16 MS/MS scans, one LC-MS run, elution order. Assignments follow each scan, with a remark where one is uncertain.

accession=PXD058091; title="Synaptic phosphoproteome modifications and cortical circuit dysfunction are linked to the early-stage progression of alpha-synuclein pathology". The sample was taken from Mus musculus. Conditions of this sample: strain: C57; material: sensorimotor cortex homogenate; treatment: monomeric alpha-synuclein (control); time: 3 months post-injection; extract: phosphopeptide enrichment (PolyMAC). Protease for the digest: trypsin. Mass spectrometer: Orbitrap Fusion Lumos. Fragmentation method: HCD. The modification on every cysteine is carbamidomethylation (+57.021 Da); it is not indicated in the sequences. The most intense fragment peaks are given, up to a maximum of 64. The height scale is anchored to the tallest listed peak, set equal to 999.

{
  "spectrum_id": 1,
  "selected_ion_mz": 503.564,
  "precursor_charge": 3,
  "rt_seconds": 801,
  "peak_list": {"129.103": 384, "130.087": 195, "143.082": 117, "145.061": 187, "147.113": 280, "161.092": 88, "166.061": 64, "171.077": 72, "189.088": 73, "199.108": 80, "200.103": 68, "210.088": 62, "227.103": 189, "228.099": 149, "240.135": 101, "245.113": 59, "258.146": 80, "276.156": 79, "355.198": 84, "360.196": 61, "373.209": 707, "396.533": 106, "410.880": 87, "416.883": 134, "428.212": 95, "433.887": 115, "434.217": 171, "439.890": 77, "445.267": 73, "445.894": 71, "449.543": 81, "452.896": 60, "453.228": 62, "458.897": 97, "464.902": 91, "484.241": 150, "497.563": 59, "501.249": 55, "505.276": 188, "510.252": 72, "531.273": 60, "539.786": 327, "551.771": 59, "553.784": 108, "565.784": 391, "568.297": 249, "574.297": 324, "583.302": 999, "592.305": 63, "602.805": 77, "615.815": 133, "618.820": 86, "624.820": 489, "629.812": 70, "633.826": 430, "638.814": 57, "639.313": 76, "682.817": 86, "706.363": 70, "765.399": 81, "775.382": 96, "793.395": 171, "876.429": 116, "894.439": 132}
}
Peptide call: GSTSS(ph)TRLHEPEK (highly likely, 95%)
Peak identities: [(129.103, "y1-H2O"), (130.087, "y1-NH3"), (145.061, "b2"), (147.113, "y1"), (161.092, "ST-CO internal"), (171.077, "ST-H2O internal"), (189.088, "ST internal"), (199.108, "EP-CO internal"), (227.103, "EP internal"), (228.099, "b3-H2O"), (258.146, "y2-H2O"), (276.156, "y2"), (355.198, "y3-H2O"), (373.209, "y3"), (484.241, "y4-H2O"), (497.563, "prec-H2O+++"), (505.276, "y8++"), (539.786, "y9-H3PO4++"), (583.302, "y10-H3PO4++"), (633.826, "y11-H3PO4++"), (639.313, "y5"), (682.817, "y11++")]

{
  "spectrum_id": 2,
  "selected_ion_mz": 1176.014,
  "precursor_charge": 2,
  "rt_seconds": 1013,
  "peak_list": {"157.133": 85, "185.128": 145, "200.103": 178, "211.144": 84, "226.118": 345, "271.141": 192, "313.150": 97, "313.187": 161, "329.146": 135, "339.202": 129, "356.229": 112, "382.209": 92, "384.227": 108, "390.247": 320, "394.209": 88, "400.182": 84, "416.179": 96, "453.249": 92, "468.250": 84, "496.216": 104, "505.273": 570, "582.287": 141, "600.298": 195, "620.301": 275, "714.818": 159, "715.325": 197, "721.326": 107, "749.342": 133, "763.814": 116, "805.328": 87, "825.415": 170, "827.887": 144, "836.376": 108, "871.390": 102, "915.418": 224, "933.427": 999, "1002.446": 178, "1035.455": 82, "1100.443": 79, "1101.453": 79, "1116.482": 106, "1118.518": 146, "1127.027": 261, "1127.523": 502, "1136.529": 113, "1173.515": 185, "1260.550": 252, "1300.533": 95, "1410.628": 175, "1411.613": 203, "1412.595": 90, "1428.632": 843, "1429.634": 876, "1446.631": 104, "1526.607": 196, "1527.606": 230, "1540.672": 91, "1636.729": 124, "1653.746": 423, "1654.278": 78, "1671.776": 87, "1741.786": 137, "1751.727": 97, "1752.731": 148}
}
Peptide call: LAAGAESPQPASGNS(ph)PSEDDRSK (almost certain, 98%)
Peak identities: [(157.133, "a2"), (185.128, "b2"), (200.103, "AAG internal"), (226.118, "PQ internal"), (271.141, "AAGA internal"), (313.150, "SPQ internal"), (313.187, "b4"), (329.146, "AGAE internal"), (356.229, "a5"), (384.227, "b5"), (390.247, "y3"), (394.209, "PQPA internal"), (505.273, "y4"), (582.287, "b7-H2O"), (600.298, "b7"), (620.301, "y5"), (714.818, "y14-H3PO4++"), (715.325, "y14-H3PO4++ iso1"), (749.342, "y6"), (763.814, "y14++"), (825.415, "b9"), (836.376, "y7"), (915.418, "y8-H2O"), (933.427, "y8"), (1002.446, "y9-H3PO4"), (1116.482, "y10-H3PO4"), (1127.027, "prec-H3PO4++"), (1127.523, "prec-H3PO4++ iso1"), (1173.515, "y11-H3PO4"), (1260.550, "y12-H3PO4"), (1428.632, "y14-H3PO4"), (1429.634, "y14-H3PO4 iso1"), (1526.607, "y14"), (1527.606, "y14 iso1"), (1653.746, "y16-H3PO4"), (1751.727, "y16"), (1752.731, "y16 iso1")]

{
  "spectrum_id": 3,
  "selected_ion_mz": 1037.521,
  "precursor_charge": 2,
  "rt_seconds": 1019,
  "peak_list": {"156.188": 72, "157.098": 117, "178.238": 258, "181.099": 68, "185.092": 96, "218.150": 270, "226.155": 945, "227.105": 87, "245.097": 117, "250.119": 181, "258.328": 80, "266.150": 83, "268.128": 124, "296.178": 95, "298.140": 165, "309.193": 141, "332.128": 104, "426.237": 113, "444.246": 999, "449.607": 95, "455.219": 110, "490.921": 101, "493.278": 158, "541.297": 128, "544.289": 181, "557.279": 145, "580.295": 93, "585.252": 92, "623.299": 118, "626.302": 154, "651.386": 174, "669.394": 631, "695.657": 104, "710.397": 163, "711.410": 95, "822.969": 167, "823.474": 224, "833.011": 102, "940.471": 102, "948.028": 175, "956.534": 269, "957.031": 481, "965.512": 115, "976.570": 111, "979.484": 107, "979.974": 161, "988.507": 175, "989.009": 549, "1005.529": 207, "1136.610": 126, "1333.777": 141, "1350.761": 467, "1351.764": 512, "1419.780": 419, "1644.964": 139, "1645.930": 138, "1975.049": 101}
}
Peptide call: SPM(ox)PKS(ph)PVEEVKPKPEAK (highly likely, 90%)
Peak identities: [(157.098, "a2"), (185.092, "b2"), (218.150, "y2"), (268.128, "b3-CH4SO"), (298.140, "PEA internal"), (332.128, "b3"), (426.237, "y4-H2O"), (444.246, "y4"), (493.278, "b5-CH4SO"), (557.279, "b5"), (626.302, "b6-H3PO4"), (651.386, "y6-H2O"), (669.394, "y6"), (710.397, "y13-H3PO4++"), (822.969, "y15-H3PO4++"), (823.474, "y15-H3PO4++ iso1"), (1350.761, "y12"), (1351.764, "y12 iso1"), (1419.780, "y13-H3PO4")]

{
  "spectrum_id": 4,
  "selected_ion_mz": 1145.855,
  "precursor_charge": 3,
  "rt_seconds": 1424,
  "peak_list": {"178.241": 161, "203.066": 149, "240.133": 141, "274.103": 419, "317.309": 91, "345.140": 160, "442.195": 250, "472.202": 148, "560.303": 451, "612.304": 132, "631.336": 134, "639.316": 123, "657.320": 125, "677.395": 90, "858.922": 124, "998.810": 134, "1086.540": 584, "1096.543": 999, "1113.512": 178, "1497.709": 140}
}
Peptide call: SDAAPAASDSKPSSAEPAPSSKET(ph)PAASEAPSSAAK (less likely, 15%); alternatively SDAAPAASDSKPSSAEPAPSS(ph)KETPAASEAPSSAAK (less likely, 10%); alternatively SDAAPAASDSKPSSAEPAPS(ph)SKETPAASEAPSSAAK (less likely, 10%); alternatively SDAAPAASDSKPSS(ph)AEPAPSSKETPAASEAPSSAAK (less likely, 5%)
The fragments leave the site open.
Peak identities (first sequence): [(203.066, "b2"), (240.133, "AAP internal"), (274.103, "b3"), (345.140, "b4"), (442.195, "b5"), (472.202, "PSSAE internal"), (560.303, "y6"), (631.336, "y7"), (1086.540, "y12")]

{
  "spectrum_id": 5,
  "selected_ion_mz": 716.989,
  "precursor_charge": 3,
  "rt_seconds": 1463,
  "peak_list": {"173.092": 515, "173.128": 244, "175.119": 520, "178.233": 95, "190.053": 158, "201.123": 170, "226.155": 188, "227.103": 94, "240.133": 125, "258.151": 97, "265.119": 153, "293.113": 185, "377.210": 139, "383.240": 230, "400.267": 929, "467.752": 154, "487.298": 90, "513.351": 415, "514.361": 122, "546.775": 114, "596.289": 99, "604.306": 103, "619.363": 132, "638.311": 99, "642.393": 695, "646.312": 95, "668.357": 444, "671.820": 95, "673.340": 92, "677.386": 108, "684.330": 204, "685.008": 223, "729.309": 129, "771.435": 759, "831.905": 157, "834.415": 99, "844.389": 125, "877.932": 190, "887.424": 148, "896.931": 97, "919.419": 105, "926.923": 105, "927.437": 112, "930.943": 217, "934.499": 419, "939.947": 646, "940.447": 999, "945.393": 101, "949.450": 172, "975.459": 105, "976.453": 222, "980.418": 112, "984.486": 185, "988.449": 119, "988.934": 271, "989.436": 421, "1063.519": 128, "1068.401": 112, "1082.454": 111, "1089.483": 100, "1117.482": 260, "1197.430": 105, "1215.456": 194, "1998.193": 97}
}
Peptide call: TASETRS(ph)EGSEYEEIPKR (more likely than not, 80%); alternatively TASET(ph)RSEGSEYEEIPKR (less likely, 10%); alternatively TASETRSEGS(ph)EYEEIPKR (less likely, 5%)
The fragments leave the site open.
Peak identities (first sequence): [(173.092, "b2"), (175.119, "y1"), (226.155, "PK internal"), (265.119, "EY-CO internal"), (293.113, "EY internal"), (383.240, "y3-NH3"), (400.267, "y3"), (467.752, "y7++"), (513.351, "y4"), (604.306, "y10++"), (642.393, "y5"), (646.312, "b6"), (684.330, "prec-H3PO4+++"), (771.435, "y6"), (831.905, "y14-H3PO4++"), (934.499, "y7"), (939.947, "y16-H3PO4++"), (940.447, "y16-H3PO4++ iso1"), (975.459, "y17-H3PO4++"), (980.418, "y16-NH3++"), (988.934, "y16++"), (989.436, "y16++ iso1"), (1068.401, "b10-H2O"), (1117.482, "b11-H3PO4"), (1215.456, "b11")]

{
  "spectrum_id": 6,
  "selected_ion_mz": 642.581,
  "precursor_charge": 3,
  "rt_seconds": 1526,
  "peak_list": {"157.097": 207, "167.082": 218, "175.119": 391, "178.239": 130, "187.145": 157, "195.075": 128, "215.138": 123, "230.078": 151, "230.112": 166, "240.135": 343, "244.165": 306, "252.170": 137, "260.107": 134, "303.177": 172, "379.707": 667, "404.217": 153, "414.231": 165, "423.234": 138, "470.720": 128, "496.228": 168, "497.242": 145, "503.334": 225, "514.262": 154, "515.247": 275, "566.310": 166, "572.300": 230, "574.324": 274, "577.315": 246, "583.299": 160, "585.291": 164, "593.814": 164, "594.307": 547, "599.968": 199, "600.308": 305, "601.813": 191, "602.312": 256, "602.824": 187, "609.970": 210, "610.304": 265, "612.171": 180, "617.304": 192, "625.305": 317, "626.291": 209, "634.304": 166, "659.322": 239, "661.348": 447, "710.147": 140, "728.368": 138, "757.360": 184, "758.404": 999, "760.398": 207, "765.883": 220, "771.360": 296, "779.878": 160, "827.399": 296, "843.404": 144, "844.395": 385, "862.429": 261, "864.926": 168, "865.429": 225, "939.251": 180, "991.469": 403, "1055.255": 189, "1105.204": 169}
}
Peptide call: TQS(ph)S(ph)SCEDLPSTTQPK (less likely, 25%); alternatively TQS(ph)SS(ph)CEDLPSTTQPK (less likely, 25%); alternatively TQSS(ph)S(ph)CEDLPSTTQPK (less likely, 20%); alternatively T(ph)QSSS(ph)CEDLPSTTQPK (less likely, 5%)
The fragments leave the site open.
Peak identities (first sequence): [(230.112, "b2"), (244.165, "y2"), (379.707, "y7++"), (515.247, "PSTTQ internal"), (574.324, "y5"), (661.348, "y6"), (758.404, "y7"), (1055.255, "b8")]

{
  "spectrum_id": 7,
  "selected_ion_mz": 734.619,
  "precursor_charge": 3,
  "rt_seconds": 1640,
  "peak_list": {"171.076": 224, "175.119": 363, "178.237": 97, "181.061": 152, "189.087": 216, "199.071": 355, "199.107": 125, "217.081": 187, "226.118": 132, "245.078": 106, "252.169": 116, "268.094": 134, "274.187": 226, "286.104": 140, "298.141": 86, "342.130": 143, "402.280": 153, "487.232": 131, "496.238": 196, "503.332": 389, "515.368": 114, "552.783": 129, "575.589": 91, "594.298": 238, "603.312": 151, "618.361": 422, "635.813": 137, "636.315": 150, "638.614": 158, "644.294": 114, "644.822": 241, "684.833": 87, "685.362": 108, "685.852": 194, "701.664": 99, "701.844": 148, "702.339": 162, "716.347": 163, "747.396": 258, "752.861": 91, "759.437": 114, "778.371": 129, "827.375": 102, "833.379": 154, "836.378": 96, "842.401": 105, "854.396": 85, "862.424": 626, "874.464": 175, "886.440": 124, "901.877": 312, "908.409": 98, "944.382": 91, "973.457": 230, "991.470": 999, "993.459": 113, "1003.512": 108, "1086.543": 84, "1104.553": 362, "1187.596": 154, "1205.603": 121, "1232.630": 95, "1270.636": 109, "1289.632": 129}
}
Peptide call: GSTES(ph)CNT(ph)TTEDEDLKVR (less likely, 25%); alternatively GSTES(ph)CNTT(ph)TEDEDLKVR (less likely, 20%); alternatively GST(ph)ESCNT(ph)TTEDEDLKVR (less likely, 15%); alternatively GS(ph)TESCNT(ph)TTEDEDLKVR (less likely, 10%)
The fragments leave the site open.
Peak identities (first sequence): [(175.119, "y1"), (274.187, "y2"), (402.280, "y3"), (515.368, "y4"), (552.783, "y9++"), (594.298, "y10-H2O++"), (603.312, "y10++"), (644.822, "y11-H3PO4++"), (701.844, "y12-H3PO4++"), (702.339, "y12-H3PO4++ iso1"), (759.437, "y6"), (874.464, "y7"), (1003.512, "y8"), (1086.543, "y9-H2O"), (1104.553, "y9"), (1187.596, "y10-H2O"), (1205.603, "y10")]

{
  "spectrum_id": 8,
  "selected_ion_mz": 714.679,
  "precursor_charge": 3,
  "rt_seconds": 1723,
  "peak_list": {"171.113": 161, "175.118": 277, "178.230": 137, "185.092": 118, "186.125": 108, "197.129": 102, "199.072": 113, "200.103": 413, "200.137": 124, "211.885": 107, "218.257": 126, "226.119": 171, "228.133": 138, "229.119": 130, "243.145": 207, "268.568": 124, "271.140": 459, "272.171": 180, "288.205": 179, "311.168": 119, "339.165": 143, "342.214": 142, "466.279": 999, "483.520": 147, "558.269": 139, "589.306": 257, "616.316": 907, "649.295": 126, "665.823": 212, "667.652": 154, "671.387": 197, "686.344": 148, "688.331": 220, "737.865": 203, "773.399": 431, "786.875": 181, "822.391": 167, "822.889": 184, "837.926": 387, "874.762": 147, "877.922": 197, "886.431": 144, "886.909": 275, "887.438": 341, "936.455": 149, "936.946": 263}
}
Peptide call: AAGAVEAVCTGHTGKVS(ph)PPPR (more likely than not, 80%); alternatively AAGAVEAVCTGHT(ph)GKVSPPPR (less likely, 5%)
The fragments leave the site open.
Peak identities (first sequence): [(175.118, "y1"), (200.103, "b3"), (228.133, "GAV internal"), (243.145, "a4"), (271.140, "b4"), (272.171, "y2"), (466.279, "y4"), (773.399, "y15-H3PO4++"), (786.875, "y14++"), (822.391, "y15++"), (822.889, "y15++ iso1"), (837.926, "y16-H3PO4++"), (886.909, "y16++"), (936.455, "y17++")]

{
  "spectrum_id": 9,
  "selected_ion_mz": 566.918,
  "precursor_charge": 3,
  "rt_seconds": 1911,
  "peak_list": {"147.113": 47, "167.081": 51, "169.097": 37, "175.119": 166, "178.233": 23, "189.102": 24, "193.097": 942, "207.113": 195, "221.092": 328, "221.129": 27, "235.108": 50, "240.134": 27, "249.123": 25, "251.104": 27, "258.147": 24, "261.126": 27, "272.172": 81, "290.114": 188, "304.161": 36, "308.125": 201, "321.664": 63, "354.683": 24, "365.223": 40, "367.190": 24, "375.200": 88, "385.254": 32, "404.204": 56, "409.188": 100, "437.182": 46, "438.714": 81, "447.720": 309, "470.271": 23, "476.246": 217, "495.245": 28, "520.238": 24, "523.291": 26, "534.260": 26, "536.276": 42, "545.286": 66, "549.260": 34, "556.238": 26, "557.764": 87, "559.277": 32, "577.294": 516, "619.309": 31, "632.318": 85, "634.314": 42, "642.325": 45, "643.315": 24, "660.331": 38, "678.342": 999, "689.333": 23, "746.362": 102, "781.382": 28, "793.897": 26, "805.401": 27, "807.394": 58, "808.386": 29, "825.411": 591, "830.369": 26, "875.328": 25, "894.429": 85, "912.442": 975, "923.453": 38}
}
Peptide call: LM(ox)HSSS(ph)LTNSCIPR (less likely, 35%); alternatively LM(ox)HSSSLT(ph)NSCIPR (less likely, 25%); alternatively LM(ox)HSS(ph)SLTNSCIPR (less likely, 20%); alternatively LM(ox)HS(ph)SSLTNSCIPR (less likely, 10%)
The fragments leave the site open.
Peak identities (first sequence): [(175.119, "y1"), (261.126, "b2"), (272.172, "y2"), (385.254, "y3"), (534.260, "prec-H3PO4+++"), (545.286, "y4"), (632.318, "y5"), (746.362, "y6")]
Likely co-fragmented peptide: GYSFTTTAER (2+, m/z 566.77): b2 221.092, y2 304.161, b3 308.125, y3 375.200, y4 476.246, b5 556.238, y5 577.294, y6 678.342, y7 825.411, y8 912.442

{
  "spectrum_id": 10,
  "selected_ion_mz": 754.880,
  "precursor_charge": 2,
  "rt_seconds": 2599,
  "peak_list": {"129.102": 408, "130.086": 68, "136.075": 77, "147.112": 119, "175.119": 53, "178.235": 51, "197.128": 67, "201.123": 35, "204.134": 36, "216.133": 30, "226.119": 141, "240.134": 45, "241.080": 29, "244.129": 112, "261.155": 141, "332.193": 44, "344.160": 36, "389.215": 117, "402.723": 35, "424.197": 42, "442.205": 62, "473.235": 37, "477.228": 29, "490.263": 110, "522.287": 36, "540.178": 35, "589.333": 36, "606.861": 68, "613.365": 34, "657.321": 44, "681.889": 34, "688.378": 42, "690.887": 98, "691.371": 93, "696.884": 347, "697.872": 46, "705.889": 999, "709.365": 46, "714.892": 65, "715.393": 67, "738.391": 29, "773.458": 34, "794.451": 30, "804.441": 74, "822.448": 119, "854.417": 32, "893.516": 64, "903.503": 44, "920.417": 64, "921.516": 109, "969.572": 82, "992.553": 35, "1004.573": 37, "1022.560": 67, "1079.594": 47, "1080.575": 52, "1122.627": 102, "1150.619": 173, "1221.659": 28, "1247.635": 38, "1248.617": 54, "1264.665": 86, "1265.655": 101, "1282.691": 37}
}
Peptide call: (ac)-SS(ph)SRPVALVTGANK (about even, 55%); alternatively (ac)-S(ph)SSRPVALVTGANK (less likely, 30%); alternatively (ac)-SSS(ph)RPVALVTGANK (less likely, 10%)
The fragments leave the site open.
Peak identities (first sequence): [(129.102, "y1-H2O"), (130.086, "y1-NH3"), (147.112, "y1"), (197.128, "PV internal"), (201.123, "VT internal"), (244.129, "y2-NH3"), (261.155, "y2"), (332.193, "y3"), (389.215, "y4"), (442.205, "b4-H3PO4"), (473.235, "y5-NH3"), (490.263, "y5"), (540.178, "b4"), (589.333, "y6"), (606.861, "y12++"), (705.889, "prec-H3PO4++"), (709.365, "b7-H3PO4"), (773.458, "y8"), (822.448, "b8-H3PO4"), (920.417, "b8"), (921.516, "b9-H3PO4"), (969.572, "y10"), (1022.560, "b10-H3PO4"), (1079.594, "b11-H3PO4"), (1150.619, "b12-H3PO4"), (1248.617, "b12"), (1264.665, "b13-H3PO4")]

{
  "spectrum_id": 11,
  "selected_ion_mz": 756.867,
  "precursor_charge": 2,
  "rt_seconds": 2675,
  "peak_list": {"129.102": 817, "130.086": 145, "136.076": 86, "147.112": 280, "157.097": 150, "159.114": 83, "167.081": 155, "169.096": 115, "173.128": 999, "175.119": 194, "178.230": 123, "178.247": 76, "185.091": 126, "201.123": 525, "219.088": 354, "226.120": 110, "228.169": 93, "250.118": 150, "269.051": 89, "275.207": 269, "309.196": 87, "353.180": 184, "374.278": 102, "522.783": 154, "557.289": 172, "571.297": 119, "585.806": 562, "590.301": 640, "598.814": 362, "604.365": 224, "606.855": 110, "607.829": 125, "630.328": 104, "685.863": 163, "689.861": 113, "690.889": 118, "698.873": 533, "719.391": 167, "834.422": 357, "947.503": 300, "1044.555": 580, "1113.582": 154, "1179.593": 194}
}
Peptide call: SLTS(ph)PLDDTEVKK (almost certain, 99%)
Peak identities: [(129.102, "y1-H2O"), (130.086, "y1-NH3"), (147.112, "y1"), (173.128, "a2"), (201.123, "b2"), (228.169, "VK internal"), (269.051, "TS(ph) internal"), (275.207, "y2"), (374.278, "y3"), (522.783, "y9++"), (557.289, "y10-H3PO4++"), (604.365, "y5"), (719.391, "y6"), (834.422, "y7"), (947.503, "y8"), (1044.555, "y9"), (1113.582, "y10-H3PO4")]

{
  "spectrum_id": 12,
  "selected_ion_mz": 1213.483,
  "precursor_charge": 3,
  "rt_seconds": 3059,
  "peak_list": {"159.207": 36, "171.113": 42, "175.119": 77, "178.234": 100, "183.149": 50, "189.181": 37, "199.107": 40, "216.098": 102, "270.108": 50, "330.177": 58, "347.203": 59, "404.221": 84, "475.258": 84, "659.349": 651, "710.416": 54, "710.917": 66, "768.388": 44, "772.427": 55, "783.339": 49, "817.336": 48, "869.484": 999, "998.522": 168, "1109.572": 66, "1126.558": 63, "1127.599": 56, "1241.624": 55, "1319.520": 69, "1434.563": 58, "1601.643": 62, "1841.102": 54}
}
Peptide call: SQS(ph)ELDDQHDYDSVAS(ph)DEDTDQEPLPSAGATR (less likely, 25%); alternatively SQSELDDQHDYDS(ph)VAS(ph)DEDTDQEPLPSAGATR (less likely, 15%); alternatively SQS(ph)ELDDQHDYDS(ph)VASDEDTDQEPLPSAGATR (less likely, 10%); alternatively SQS(ph)ELDDQHDYDSVASDEDT(ph)DQEPLPSAGATR (less likely, 10%)
The fragments leave the site open.
Peak identities (first sequence): [(171.113, "VA internal"), (175.119, "y1"), (216.098, "b2"), (330.177, "y7++"), (347.203, "y3"), (404.221, "y4"), (475.258, "y5"), (659.349, "y7"), (772.427, "y8"), (869.484, "y9"), (998.522, "y10"), (1109.572, "y11-NH3"), (1241.624, "y12"), (1319.520, "y24-H2O++"), (1601.643, "b14-H3PO4")]

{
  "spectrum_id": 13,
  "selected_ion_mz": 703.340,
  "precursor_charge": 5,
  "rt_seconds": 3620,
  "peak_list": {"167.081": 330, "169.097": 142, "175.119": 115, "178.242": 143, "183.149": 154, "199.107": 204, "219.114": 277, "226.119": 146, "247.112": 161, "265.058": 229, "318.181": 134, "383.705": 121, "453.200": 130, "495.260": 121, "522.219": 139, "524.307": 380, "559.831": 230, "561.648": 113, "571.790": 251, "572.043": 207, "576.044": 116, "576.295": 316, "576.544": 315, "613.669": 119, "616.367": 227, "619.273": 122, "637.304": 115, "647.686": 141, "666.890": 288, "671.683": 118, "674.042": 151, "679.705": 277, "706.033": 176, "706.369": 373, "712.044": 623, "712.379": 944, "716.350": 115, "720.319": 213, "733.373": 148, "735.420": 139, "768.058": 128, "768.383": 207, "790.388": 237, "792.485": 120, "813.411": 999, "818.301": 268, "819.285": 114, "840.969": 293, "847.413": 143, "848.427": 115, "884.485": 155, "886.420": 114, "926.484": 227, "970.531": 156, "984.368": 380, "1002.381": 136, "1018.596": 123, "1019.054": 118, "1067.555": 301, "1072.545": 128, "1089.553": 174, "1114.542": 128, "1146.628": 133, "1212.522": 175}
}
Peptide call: TPS(ph)PPEEPSPLPS(ph)PTASPNHTLAPASPAPVRPR (more likely than not, 75%); alternatively TPS(ph)PPEEPS(ph)PLPSPTASPNHTLAPASPAPVRPR (less likely, 10%); alternatively TPSPPEEPS(ph)PLPS(ph)PTASPNHTLAPASPAPVRPR (less likely, 5%); alternatively T(ph)PSPPEEPSPLPS(ph)PTASPNHTLAPASPAPVRPR (less likely, 5%)
The fragments leave the site open.
Peak identities (first sequence): [(175.119, "y1"), (199.107, "b2"), (453.200, "PPEE internal"), (524.307, "y10++"), (559.831, "y11++"), (613.669, "y18+++"), (616.367, "y12++"), (666.890, "y13++"), (679.705, "y20+++"), (720.319, "b7-H3PO4"), (735.420, "y14++"), (792.485, "y7"), (818.301, "b7"), (840.969, "y16++"), (884.485, "y17++"), (970.531, "y19++"), (984.368, "b9-H2O"), (1002.381, "b9"), (1019.054, "y20++"), (1114.542, "b11-H3PO4"), (1212.522, "b11")]

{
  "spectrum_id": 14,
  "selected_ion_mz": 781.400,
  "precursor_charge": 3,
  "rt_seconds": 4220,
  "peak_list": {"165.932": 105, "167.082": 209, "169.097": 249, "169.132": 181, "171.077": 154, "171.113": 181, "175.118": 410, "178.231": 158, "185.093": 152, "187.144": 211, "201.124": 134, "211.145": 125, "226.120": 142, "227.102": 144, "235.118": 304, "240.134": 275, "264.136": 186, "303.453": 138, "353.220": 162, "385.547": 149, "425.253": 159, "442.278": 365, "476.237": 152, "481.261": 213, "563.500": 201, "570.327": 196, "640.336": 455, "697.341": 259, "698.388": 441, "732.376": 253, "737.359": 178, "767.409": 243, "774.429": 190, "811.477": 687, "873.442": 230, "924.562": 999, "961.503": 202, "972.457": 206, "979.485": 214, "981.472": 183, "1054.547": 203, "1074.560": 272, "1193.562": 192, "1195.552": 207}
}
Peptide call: VAS(ph)IQSEPGQQNVLLQQPLGR (more likely than not, 70%); alternatively VASIQS(ph)EPGQQNVLLQQPLGR (less likely, 30%)
The fragments leave the site open.
Peak identities (first sequence): [(171.113, "b2"), (175.118, "y1"), (211.145, "PL internal"), (226.120, "QP internal"), (227.102, "EP internal"), (240.134, "b3-H3PO4"), (353.220, "b4-H3PO4"), (425.253, "y4-NH3"), (442.278, "y4"), (570.327, "y5"), (697.341, "b7-H3PO4"), (698.388, "y6"), (774.429, "y14++"), (811.477, "y7"), (924.562, "y8"), (979.485, "b10-H3PO4")]

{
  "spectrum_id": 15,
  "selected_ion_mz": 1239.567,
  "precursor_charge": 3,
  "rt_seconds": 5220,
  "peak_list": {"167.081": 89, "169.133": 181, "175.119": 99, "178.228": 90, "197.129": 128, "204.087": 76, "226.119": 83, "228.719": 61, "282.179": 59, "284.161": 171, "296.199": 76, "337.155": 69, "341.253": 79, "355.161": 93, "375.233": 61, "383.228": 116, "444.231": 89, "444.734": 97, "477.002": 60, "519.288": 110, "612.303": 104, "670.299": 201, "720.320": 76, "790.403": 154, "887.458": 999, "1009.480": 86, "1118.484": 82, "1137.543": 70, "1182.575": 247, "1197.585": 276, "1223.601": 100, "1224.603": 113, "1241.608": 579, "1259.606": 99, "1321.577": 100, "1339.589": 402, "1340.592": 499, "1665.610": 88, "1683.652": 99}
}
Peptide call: VGLVEDS(ph)PSTAGDGDDSPVVSLTVPSTS(ph)PPSSSGLSR (less likely, 25%); alternatively VGLVEDSPSTAGDGDDS(ph)PVVSLTVPSTS(ph)PPSSSGLSR (less likely, 15%)
The fragments leave the site open.
Peak identities (first sequence): [(169.133, "PV-CO internal"), (175.119, "y1"), (197.129, "PV internal"), (284.161, "SPV internal"), (296.199, "PVV internal"), (375.233, "y3"), (383.228, "SPVV internal"), (444.231, "y9++"), (444.734, "y9++ iso1"), (519.288, "y5"), (670.299, "y13++"), (790.403, "y8"), (887.458, "y9"), (1118.484, "b11-H2O"), (1241.608, "y13-H3PO4"), (1321.577, "y13-H2O"), (1339.589, "y13"), (1340.592, "y13 iso1")]

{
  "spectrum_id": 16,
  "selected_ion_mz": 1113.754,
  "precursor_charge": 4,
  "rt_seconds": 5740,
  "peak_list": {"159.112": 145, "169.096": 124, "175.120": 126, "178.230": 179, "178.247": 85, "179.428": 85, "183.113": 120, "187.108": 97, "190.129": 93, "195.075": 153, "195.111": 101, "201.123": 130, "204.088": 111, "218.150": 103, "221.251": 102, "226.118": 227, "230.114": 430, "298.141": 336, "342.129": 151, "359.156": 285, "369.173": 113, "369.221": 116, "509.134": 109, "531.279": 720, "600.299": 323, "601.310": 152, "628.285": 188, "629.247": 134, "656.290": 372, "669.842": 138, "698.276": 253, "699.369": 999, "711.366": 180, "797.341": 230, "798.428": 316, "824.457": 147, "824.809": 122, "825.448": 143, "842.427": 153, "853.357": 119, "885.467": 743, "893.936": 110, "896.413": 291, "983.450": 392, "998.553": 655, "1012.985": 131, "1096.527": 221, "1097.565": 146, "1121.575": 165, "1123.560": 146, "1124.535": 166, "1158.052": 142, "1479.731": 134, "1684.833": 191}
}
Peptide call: TQEPAEPQKDELLGFTDQSFS(ph)PEDAESLSVLSVVS(ph)PDTAK (about even, 55%); alternatively TQEPAEPQKDELLGFTDQSFSPEDAES(ph)LSVLSVVS(ph)PDTAK (less likely, 15%); alternatively TQEPAEPQKDELLGFTDQS(ph)FSPEDAESLSVLSVVS(ph)PDTAK (less likely, 15%); alternatively TQEPAEPQKDELLGFT(ph)DQSFSPEDAESLSVLSVVS(ph)PDTAK (less likely, 5%)
The fragments leave the site open.
Peak identities (first sequence): [(159.112, "SV-CO internal"), (169.096, "PA internal"), (187.108, "SV internal"), (201.123, "y2-NH3"), (218.150, "y2"), (226.118, "PQ internal"), (230.114, "b2"), (298.141, "EPA internal"), (342.129, "b3-NH3"), (359.156, "b3"), (531.279, "y5"), (600.299, "y6-H3PO4"), (656.290, "b6"), (698.276, "y6"), (699.369, "y7-H3PO4"), (711.366, "PQKDEL internal"), (797.341, "y7"), (798.428, "y8-H3PO4"), (885.467, "y9-H3PO4"), (896.413, "y8"), (983.450, "y9"), (998.553, "y10-H3PO4"), (1096.527, "y10"), (1124.535, "b10"), (1479.731, "b13")]